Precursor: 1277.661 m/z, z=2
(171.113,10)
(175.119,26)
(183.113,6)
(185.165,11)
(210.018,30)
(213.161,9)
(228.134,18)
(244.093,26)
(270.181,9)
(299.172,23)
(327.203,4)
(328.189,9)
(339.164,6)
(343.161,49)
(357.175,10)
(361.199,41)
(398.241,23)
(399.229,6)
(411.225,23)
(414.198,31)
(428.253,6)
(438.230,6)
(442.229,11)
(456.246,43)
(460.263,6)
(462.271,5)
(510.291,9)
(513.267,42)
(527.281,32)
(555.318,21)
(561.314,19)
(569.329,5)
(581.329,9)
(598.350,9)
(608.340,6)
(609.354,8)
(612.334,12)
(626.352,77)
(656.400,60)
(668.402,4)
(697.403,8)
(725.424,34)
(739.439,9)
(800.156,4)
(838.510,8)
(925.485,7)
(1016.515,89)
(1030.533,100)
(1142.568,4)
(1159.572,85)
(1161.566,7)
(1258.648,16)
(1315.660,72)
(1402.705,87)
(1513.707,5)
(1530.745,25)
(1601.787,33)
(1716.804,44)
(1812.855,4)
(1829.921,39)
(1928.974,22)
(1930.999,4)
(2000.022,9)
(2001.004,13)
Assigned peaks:
* 175.119 = y(1) +R
* 361.199 = y(2) +W
* 460.263 = y(3) +V
* 561.314 = y(4) +T
* 1030.533 = y(8)
* 1159.572 = y(9) +E
* 1258.648 = y(10) +V
* 1315.660 = y(11) +G
* 1402.705 = y(12) +S
* 1530.745 = y(13) +Q
* 1601.787 = y(14) +A
* 1716.804 = y(15) +D
* 1829.921 = y(16) +L
* 1928.974 = y(17) +V
* 2000.022 = y(18) +A
* 213.161 = b(2) +VL
* 328.189 = b(3) +D
* 456.246 = b(5) +GA
* 555.318 = b(6) +V
* 626.352 = b(7) +A
* 725.424 = b(8) +V
* 838.510 = b(9) +L
* 1142.568 = y(9)-17
* 1513.707 = y(13)-17
* 1812.855 = y(16)-17
* 438.230 = b(5)-18
* 608.340 = b(7)-18
* 185.165 = a(2)
* 428.253 = a(5)
* 171.113 = internal AV
* 228.134 = internal GAV
* 244.093 = internal DGA
* 270.181 = internal VAV
* 299.172 = internal GAVA
* 343.161 = internal DGAV
* 357.175 = internal LDGA
Proposed peptide: VLDGAVAVLDAQSGVEPQTE[Methyl]TVWR
Confidence: 45%
Lower-ranked matches: VLDGAVAVLDAQSGVE[Methyl]PQTETVWR - 40%
The peaks do not settle the modification site.
Species: Bacillus subtilis
Precursor neutral mass: 2553.307 Da

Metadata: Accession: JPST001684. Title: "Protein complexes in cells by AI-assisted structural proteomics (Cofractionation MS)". organism=Bacillus subtilis subsp. subtilis str. 168. Sample conditions: strain: 168. For digestion, trypsin was used. The spectra were recorded on Q Exactive.